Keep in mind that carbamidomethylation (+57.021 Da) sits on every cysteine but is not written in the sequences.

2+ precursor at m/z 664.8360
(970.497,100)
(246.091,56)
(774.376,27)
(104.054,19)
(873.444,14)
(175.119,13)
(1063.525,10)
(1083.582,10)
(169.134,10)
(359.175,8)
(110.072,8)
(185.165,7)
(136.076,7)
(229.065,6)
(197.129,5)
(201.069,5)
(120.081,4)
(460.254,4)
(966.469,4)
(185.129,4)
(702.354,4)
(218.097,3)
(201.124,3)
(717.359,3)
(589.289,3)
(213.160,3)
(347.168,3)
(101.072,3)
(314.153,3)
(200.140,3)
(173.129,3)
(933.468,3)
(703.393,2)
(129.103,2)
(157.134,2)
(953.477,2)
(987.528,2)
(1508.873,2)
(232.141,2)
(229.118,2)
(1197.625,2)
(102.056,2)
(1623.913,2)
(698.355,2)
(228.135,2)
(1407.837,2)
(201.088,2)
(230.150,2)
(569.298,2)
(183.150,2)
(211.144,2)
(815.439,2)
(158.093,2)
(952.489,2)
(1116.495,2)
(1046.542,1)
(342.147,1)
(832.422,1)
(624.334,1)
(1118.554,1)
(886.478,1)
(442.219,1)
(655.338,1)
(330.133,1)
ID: MNLPVGQELGDR - 99%
PTMs: none
Formula: C55H93N17O19S
Intensity explained: 73%
Protein match: NB-ARC domain protein (SRIMR7_12925, A0ABY3YYC4)
Location: 254-265
Species: Streptomyces rimosus
Neutral mass: 1327.657 Da
Identified fragments: 175.119 -> y1 | 347.168 -> y3 | 460.254 -> y4 | 717.359 -> y6 | 774.376 -> y7 | 873.444 -> y8 | 970.497 -> y9 | 1083.582 -> y10 | 1197.625 -> y11 | 246.091 -> b2 | 359.175 -> b3 | 158.093 -> y1-NH3 | 952.489 -> y9-H2O | 953.477 -> y9-NH3 | 229.065 -> b2-NH3 | 342.147 -> b3-NH3 | 218.097 -> a2 | 169.134 -> internal PV-CO | 183.150 -> internal LP-CO | 197.129 -> internal PV | 200.140 -> internal NL-CO | 211.144 -> internal LP | 228.135 -> internal NL | 624.334 -> internal PVGQEL | 101.072 -> imm Q | 102.056 -> imm E | 104.054 -> imm M

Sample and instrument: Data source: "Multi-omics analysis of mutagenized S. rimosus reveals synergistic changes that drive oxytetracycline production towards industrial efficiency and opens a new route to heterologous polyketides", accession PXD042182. The sample was prepared from Streptomyces rimosus subsp. rimosus. Sample conditions: material: cells. The digestion used trypsin. Source instrument: Q Exactive HF. Fragment peaks have been charge-reduced to 1+ wherever their charge could be determined.